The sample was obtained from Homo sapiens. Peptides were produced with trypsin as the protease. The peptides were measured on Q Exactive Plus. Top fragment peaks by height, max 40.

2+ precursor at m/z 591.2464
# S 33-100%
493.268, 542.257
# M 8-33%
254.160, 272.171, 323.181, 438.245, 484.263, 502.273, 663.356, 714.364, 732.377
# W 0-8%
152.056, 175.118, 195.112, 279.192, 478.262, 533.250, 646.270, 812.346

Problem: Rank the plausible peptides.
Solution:
- RPS(+79.97)PQPS(+79.97)PR | 0.99

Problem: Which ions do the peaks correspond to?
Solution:
175.118	y1 +R
272.171	y2 +P
254.160	b2 +RP
646.270	b5 +S(+79.97)PQ
438.245	y4-H3PO4
663.356	y6-H3PO4
323.181	b3-H3PO4
812.346	b7-H3PO4
542.257	precursor-H3PO4²⁺

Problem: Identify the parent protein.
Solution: Serine/arginine repetitive matrix protein 2 (SRRM2, Q9UQ35), residues 2700 to 2708.

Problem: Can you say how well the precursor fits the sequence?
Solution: Since the calculated m/z is 591.2468, the error works out to -0.8 ppm.